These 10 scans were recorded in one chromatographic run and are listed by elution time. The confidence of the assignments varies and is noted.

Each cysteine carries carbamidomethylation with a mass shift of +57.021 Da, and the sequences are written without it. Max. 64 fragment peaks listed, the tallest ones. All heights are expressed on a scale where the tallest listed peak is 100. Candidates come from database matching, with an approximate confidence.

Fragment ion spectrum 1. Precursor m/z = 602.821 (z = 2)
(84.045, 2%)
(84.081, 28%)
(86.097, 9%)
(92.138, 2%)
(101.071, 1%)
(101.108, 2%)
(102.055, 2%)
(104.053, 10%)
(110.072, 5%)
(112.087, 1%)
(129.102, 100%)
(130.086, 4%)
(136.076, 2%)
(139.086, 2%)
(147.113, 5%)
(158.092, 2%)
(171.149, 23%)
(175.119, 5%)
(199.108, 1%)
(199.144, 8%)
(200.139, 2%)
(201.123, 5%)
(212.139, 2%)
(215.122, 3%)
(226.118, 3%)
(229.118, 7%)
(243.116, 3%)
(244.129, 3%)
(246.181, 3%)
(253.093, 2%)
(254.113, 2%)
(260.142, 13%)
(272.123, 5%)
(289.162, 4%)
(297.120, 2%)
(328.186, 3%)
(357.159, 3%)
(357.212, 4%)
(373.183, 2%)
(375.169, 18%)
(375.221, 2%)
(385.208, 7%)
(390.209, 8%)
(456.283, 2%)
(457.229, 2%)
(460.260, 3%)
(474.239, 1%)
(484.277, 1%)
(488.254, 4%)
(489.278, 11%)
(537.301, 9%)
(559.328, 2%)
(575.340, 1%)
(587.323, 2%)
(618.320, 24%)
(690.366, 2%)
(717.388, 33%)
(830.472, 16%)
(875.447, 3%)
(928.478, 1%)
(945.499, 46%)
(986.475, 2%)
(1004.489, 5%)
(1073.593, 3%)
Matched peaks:
175.119 → y_1
289.162 → y_3
390.209 → y_4
489.278 → y_5
618.320 → y_6
717.388 → y_7
830.472 → y_8
945.499 → y_9
1073.593 → y_10
537.301 → y_10++
260.142 → b_2
375.169 → b_3
488.254 → b_4
587.323 → b_5
158.092 → y_1-NH3
373.183 → y_4-NH3
928.478 → y_9-NH3
243.116 → b_2-NH3
357.159 → b_3-H2O
460.260 → a_4
559.328 → a_5
201.123 → internal VT
229.118 → internal DI
244.129 → internal KD
328.186 → internal DIV
357.212 → internal KDI
456.283 → internal KDIV
457.229 → internal DIVE
84.045 → Imm-E-H2O
84.081 → Imm-K-NH3
86.097 → Imm-L/I
101.108 → Imm-K
102.055 → Imm-E
104.053 → Imm-M
112.087 → Imm-R-NH3
Sequence: MKDIVEVTGGR 0.99
Matched intensity: 59%
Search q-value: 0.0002
Observed mass: 1203.627 Da

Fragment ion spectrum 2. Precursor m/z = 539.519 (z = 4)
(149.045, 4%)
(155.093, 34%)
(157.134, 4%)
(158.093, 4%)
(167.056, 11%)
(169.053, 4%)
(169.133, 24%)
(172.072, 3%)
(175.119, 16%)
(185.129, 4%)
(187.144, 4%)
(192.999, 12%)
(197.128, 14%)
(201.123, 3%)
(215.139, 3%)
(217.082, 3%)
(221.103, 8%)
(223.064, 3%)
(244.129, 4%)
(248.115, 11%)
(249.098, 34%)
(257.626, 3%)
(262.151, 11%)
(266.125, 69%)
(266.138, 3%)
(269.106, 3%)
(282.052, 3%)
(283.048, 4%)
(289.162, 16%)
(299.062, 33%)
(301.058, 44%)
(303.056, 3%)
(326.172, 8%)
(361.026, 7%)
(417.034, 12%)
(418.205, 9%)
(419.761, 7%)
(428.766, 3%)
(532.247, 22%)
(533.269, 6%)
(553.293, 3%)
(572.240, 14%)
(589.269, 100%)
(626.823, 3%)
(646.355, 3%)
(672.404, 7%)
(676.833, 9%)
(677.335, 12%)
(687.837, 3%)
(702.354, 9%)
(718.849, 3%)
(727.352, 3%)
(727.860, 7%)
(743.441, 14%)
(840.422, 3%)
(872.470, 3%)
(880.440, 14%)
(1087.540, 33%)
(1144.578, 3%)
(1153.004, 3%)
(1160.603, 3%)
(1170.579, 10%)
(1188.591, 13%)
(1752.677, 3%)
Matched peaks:
175.119 → y_1
289.162 → y_2
418.205 → y_3
532.247 → y_4
589.269 → y_5
702.354 → y_6
266.125 → b_2
676.833 → b_11++
727.352 → b_12++
158.093 → y_1-NH3
572.240 → y_5-NH3
248.115 → b_2-H2O
249.098 → b_2-NH3
718.849 → b_12-NH3++
169.133 → internal PV-CO
172.072 → internal GN
187.144 → internal TL-CO
197.128 → internal PV
215.139 → internal TL
217.082 → internal TD
677.335 → b_11++ isotope
Sequence: HQPVIRFEETDTLGNENR 0.90
Matched intensity: 51%
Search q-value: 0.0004
Observed mass: 2154.047 Da

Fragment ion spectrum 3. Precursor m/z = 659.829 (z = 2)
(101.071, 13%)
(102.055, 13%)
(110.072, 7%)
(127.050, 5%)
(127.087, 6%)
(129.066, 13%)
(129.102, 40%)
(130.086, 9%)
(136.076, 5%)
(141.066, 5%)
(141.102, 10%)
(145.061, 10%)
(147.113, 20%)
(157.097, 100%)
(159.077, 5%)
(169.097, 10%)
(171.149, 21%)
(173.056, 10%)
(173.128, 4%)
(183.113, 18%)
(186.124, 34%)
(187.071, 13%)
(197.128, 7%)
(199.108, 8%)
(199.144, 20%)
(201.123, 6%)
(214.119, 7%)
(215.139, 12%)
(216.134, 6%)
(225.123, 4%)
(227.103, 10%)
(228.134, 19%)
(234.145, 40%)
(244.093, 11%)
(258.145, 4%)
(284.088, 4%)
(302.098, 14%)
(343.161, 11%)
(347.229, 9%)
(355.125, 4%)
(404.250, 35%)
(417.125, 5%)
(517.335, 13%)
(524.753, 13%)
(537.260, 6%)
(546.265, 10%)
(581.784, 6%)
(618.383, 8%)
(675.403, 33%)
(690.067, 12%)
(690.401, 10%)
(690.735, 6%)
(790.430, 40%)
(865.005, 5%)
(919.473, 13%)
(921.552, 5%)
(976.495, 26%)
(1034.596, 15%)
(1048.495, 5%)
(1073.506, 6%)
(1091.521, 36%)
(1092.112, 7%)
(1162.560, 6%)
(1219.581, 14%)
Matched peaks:
147.113 → y_1
234.145 → y_2
347.229 → y_3
404.250 → y_4
517.335 → y_5
618.383 → y_6
675.403 → y_7
790.430 → y_8
919.473 → y_9
976.495 → y_10
1091.521 → y_11
546.265 → y_11++
1162.560 → y_12
581.784 → y_12++
1219.581 → y_13
157.097 → b_2
228.134 → b_3
343.161 → b_4
130.086 → y_1-NH3
216.134 → y_2-H2O
1073.506 → y_11-H2O
537.260 → y_11-H2O++
129.102 → a_2
101.071 → internal GA-CO
129.066 → internal GA
141.066 → internal GT-H2O
145.061 → internal DG-CO
159.077 → internal GT
173.056 → internal DG
173.128 → internal LS-CO
183.113 → internal LS-H2O
187.071 → internal AD
197.128 → internal TL-H2O
201.123 → internal LS
215.139 → internal TL
244.093 → internal GAD
258.145 → internal GLS
284.088 → internal DGE-H2O
302.098 → internal DGE
417.125 → internal DGED
102.055 → Imm-E
Sequence: VGADGEDGTLGLSK 0.99
Matched intensity: 75%
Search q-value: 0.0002
Observed mass: 1317.643 Da

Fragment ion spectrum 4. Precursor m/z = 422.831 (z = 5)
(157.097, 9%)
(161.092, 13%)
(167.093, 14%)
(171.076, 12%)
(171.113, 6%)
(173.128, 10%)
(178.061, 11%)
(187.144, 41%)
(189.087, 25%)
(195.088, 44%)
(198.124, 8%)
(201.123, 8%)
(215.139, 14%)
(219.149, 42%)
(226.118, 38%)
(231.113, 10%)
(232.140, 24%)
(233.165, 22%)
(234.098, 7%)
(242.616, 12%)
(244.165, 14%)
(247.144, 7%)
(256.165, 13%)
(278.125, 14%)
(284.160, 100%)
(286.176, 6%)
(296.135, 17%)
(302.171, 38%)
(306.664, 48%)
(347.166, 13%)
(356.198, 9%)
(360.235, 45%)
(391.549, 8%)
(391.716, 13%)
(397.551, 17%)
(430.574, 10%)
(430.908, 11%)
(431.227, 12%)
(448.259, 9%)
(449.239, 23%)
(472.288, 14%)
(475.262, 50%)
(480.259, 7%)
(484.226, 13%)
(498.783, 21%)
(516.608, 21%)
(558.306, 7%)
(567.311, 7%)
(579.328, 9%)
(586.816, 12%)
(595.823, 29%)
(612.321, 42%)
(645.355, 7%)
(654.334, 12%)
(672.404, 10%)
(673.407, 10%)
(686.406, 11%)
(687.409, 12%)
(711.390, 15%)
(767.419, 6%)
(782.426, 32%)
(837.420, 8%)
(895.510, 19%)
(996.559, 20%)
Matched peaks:
360.235 → y_3
475.262 → y_4
612.321 → y_5
306.664 → y_5++
711.390 → y_6
356.198 → y_6++
782.426 → y_7
391.716 → y_7++
895.510 → y_8
448.259 → y_8++
996.559 → y_9
498.783 → y_9++
567.311 → y_10++
595.823 → y_11++
397.551 → y_11+++
645.355 → y_12++
430.574 → y_12+++
189.087 → b_2
302.171 → b_3
449.239 → b_4
558.306 → y_10-H2O++
586.816 → y_11-H2O++
171.076 → b_2-H2O
284.160 → b_3-H2O
431.227 → b_4-H2O
161.092 → a_2
157.097 → internal VG
167.093 → internal GH-CO
171.113 → internal AV
187.144 → internal TI-CO
195.088 → internal GH
198.124 → internal PQ-CO
215.139 → internal TI
219.149 → internal FV-CO
226.118 → internal PQ
247.144 → internal FV
278.125 → internal GHT-H2O
286.176 → internal TIA
296.135 → internal GHT
430.908 → y_12+++ isotope
Sequence: STIFPQFVGHTIAVHDGRK 0.99
Matched intensity: 76%
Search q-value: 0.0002
Observed mass: 2109.119 Da

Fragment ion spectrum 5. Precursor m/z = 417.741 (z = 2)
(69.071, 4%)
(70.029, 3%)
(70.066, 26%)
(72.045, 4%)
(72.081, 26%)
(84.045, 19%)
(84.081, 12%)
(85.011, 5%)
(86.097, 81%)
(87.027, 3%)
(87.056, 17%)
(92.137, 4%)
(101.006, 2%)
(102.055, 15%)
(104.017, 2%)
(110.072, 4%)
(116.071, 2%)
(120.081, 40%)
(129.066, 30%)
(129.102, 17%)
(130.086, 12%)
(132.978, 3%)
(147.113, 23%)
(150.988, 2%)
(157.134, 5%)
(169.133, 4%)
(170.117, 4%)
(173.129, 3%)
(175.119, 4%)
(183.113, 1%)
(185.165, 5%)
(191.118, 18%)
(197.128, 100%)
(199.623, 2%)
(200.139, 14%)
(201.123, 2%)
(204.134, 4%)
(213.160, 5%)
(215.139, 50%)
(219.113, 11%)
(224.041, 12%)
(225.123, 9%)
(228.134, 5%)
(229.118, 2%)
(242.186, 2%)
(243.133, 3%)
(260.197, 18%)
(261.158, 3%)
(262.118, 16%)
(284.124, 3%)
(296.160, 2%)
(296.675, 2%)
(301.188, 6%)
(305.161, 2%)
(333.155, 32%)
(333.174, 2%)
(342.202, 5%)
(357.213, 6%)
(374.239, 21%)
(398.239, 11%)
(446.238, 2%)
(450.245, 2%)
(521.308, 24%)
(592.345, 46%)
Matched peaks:
147.113 → y_1
260.197 → y_2
374.239 → y_3
521.308 → y_4
261.158 → y_4++
592.345 → y_5
296.675 → y_5++
243.133 → b_2
129.102 → y_1-H2O
130.086 → y_1-NH3
242.186 → y_2-H2O
357.213 → y_3-NH3
225.123 → b_2-H2O
296.160 → b_3-H2O
102.055 → a_1
215.139 → a_2
191.118 → internal AF-CO
200.139 → internal NI-CO
219.113 → internal AF
228.134 → internal NI
262.118 → internal FN
333.155 → internal AFN
446.238 → internal IAFN
84.045 → Imm-E-H2O
84.081 → Imm-K-NH3
86.097 → Imm-L/I
87.056 → Imm-N
120.081 → Imm-F
Sequence: EIAFNIK 0.95
Matched intensity: 63%
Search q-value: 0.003
Observed mass: 833.467 Da

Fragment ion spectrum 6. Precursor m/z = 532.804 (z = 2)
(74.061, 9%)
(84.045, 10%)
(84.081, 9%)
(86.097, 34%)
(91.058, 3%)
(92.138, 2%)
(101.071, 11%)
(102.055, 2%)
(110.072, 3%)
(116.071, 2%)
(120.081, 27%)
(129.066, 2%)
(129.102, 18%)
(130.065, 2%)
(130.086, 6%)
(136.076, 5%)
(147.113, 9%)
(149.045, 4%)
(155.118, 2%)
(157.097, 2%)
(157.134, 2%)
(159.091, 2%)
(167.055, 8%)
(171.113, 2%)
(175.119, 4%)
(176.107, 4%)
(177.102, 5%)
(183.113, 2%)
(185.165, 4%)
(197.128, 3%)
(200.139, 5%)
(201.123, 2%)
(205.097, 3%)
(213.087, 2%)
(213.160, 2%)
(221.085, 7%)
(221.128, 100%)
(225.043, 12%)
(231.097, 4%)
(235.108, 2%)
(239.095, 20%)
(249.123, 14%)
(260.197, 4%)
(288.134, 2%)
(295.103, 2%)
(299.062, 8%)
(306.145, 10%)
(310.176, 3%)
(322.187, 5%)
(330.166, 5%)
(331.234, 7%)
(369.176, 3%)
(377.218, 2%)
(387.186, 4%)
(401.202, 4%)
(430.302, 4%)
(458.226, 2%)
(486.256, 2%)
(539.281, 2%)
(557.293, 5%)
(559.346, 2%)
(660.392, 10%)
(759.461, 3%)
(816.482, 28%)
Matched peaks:
147.113 → y_1
260.197 → y_2
331.234 → y_3
430.302 → y_4
559.346 → y_5
660.392 → y_6
759.461 → y_7
816.482 → y_8
249.123 → b_2
306.145 → b_3
129.102 → y_1-H2O
130.086 → y_1-NH3
322.187 → y_6-NH3++
288.134 → b_3-H2O
74.061 → a_1
221.128 → a_2
157.097 → internal GV
171.113 → internal VA
177.102 → internal FG-CO
183.113 → internal VT-H2O
201.123 → internal VT
205.097 → internal FG
213.087 → internal TE-H2O
231.097 → internal TE
330.166 → internal VTE
387.186 → internal GVTE
401.202 → internal TEVA
84.045 → Imm-E-H2O
84.081 → Imm-K-NH3
86.097 → Imm-L/I
102.055 → Imm-E
120.081 → Imm-F
Sequence: TFGVTEVAIK 0.99
Matched intensity: 71%
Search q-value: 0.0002
Observed mass: 1063.593 Da

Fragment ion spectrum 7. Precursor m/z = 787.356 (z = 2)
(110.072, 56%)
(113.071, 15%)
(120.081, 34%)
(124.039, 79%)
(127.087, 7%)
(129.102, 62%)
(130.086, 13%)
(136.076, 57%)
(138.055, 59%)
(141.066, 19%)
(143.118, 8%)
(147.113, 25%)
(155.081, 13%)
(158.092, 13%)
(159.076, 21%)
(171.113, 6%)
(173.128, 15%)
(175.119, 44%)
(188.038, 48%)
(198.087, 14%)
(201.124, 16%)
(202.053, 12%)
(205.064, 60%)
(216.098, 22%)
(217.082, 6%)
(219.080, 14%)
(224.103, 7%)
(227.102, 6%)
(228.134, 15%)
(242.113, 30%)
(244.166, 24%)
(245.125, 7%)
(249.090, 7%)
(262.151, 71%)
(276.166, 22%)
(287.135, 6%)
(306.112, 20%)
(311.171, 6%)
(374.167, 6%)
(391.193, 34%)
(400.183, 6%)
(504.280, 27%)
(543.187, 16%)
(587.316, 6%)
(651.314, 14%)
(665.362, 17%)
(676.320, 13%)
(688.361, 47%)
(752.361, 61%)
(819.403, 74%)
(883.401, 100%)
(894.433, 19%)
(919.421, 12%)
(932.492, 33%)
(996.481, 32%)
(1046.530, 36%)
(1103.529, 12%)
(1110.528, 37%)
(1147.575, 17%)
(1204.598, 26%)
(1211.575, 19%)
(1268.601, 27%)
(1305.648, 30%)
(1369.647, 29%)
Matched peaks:
175.119 → y_1
262.151 → y_2
391.193 → y_3
504.280 → y_4
651.314 → y_5
752.361 → y_6
883.401 → y_7
996.481 → y_8
1110.528 → y_9
1211.575 → y_10
1268.601 → y_11
1369.647 → y_12
205.064 → b_2
306.112 → b_3
158.092 → y_1-NH3
245.125 → y_2-NH3
374.167 → y_3-NH3
587.316 → y_5-CH4SO
688.361 → y_6-CH4SO
819.403 → y_7-CH4SO
932.492 → y_8-CH4SO
1046.530 → y_9-CH4SO
1147.575 → y_10-CH4SO
1204.598 → y_11-CH4SO
1305.648 → y_12-CH4SO
676.320 → y_12-H2O++
141.066 → b_2-CH4SO
242.113 → b_3-CH4SO
400.183 → b_5-CH4SO
Sequence: GM(ox)TGTNLMTM(ox)LESR 0.99
Matched intensity: 55%
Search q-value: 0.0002
Observed mass: 1572.697 Da

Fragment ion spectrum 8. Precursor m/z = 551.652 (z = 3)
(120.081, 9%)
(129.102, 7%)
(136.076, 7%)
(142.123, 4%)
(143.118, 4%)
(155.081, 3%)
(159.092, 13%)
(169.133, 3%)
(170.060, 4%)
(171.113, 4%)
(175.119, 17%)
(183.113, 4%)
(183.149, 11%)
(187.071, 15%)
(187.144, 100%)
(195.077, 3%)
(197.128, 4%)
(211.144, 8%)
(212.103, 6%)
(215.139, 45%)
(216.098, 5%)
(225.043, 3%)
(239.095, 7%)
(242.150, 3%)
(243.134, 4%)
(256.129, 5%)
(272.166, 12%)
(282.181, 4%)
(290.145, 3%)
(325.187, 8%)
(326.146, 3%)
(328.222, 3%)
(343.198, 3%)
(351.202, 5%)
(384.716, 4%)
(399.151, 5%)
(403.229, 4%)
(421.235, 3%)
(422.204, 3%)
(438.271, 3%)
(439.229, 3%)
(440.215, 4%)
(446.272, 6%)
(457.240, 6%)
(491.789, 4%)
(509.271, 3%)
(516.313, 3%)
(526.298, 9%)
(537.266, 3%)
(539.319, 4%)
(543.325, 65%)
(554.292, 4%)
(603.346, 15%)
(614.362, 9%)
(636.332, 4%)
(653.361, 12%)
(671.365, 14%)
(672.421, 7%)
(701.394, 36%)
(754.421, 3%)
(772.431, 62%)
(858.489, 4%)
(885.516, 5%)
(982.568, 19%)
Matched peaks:
175.119 → y_1
439.229 → y_3
653.361 → y_5
422.204 → y_3-NH3
636.332 → y_5-NH3
982.568 → b_9-H2O
120.081 → Imm-F
136.076 → Imm-Y
Sequence: ILNQLGITFLTYTR 0.60; something unlisted 0.40
Observed mass: 1651.934 Da

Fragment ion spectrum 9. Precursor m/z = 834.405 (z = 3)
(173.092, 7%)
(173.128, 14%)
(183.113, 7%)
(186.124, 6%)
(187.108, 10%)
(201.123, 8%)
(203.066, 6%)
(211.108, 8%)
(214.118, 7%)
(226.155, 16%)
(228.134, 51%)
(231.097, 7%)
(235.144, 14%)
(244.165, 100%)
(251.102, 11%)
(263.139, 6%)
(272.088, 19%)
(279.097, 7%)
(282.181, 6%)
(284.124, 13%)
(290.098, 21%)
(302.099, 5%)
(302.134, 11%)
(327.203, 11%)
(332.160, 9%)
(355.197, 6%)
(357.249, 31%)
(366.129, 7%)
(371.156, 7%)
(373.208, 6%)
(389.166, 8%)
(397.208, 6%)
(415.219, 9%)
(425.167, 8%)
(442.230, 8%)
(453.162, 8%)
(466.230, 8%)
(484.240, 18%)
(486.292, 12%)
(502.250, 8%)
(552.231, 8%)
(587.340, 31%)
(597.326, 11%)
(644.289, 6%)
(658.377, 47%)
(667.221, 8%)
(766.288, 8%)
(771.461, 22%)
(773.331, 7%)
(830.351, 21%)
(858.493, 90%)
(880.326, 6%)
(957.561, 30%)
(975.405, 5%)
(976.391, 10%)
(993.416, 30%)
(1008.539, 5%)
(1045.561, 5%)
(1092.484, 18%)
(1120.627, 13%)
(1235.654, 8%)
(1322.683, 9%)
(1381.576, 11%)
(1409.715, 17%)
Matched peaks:
244.165 → y_2
357.249 → y_3
486.292 → y_4
587.340 → y_5
658.377 → y_6
771.461 → y_7
858.493 → y_8
957.561 → y_9
1120.627 → y_10
1235.654 → y_11
1322.683 → y_12
1409.715 → y_13
228.134 → b_2
327.203 → b_3
442.230 → b_4
644.289 → b_6
773.331 → b_7
830.351 → b_8
993.416 → b_9
1092.484 → b_10
1381.576 → b_13
226.155 → y_2-H2O
211.108 → b_2-NH3
975.405 → b_9-H2O
976.391 → b_9-NH3
173.092 → internal AT
173.128 → internal SI-CO
183.113 → internal SI-H2O
186.124 → internal NV-CO
187.108 → internal VS
201.123 → internal SI
203.066 → internal DS
214.118 → internal NV
231.097 → internal TE
235.144 → internal YV-CO
251.102 → internal DY-CO
263.139 → internal YV
272.088 → internal SSD-H2O
279.097 → internal DY
284.124 → internal VDS-H2O
290.098 → internal SSD
302.099 → internal DEG
302.134 → internal VDS
366.129 → internal SDY
373.208 → internal SIAT
389.166 → internal VSSD
415.219 → internal IATE
453.162 → internal SSDY
Sequence: INVDSDEGYVSSDYVSIATELPK 0.99
Matched intensity: 87%
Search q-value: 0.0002
Observed mass: 2500.193 Da

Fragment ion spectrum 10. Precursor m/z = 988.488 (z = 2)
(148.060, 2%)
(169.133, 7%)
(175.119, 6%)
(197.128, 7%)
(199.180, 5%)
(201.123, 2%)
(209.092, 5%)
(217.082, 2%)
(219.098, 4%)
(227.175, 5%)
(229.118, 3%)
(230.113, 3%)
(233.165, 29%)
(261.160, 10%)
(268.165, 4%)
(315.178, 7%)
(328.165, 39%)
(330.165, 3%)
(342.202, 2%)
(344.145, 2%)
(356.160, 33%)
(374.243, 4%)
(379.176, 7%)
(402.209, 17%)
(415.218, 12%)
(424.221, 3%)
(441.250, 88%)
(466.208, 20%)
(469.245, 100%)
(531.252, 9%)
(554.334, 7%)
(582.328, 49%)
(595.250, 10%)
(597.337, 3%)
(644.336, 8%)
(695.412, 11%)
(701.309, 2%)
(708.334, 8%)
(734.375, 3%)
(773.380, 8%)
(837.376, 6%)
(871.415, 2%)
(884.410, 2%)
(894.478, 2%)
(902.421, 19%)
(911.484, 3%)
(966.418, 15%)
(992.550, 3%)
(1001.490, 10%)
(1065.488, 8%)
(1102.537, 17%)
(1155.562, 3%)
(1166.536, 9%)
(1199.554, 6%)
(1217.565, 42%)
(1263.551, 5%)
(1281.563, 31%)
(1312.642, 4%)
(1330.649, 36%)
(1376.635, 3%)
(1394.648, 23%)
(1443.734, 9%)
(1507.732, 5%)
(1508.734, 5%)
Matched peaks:
175.119 → y_1
379.176 → y_3
466.208 → y_4
595.250 → y_5
708.334 → y_6
837.376 → y_7
966.418 → y_8
1065.488 → y_9
1166.536 → y_10
1281.563 → y_11
1394.648 → y_12
1507.732 → y_13
209.092 → b_2
356.160 → b_3
469.245 → b_4
582.328 → b_5
695.412 → b_6
911.484 → b_8
315.178 → y_3-CH4SO
402.209 → y_4-CH4SO
531.252 → y_5-CH4SO
644.336 → y_6-CH4SO
773.380 → y_7-CH4SO
902.421 → y_8-CH4SO
1001.490 → y_9-CH4SO
1102.537 → y_10-CH4SO
1217.565 → y_11-CH4SO
1263.551 → y_11-H2O
1330.649 → y_12-CH4SO
1376.635 → y_12-H2O
1443.734 → y_13-CH4SO
992.550 → b_9-H2O
328.165 → a_3
441.250 → a_4
554.334 → a_5
199.180 → internal LL-CO
201.123 → internal TV
217.082 → internal DT
227.175 → internal LL
229.118 → internal ID
233.165 → internal FL-CO
261.160 → internal FL
330.165 → internal IDT
342.202 → internal LID
374.243 → internal FLL
1508.734 → y_13 isotope
Sequence: (pyro)-QPFLLIDTVEELESGM(ox)R 0.99
Matched intensity: 91%
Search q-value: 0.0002
Observed mass: 1974.961 Da

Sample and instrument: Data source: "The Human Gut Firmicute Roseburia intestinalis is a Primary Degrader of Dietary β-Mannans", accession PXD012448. The sample is from Roseburia intestinalis L1-82. The sample was digested using trypsin. Fragmentation was carried out by HCD, with Q Exactive as the instrument.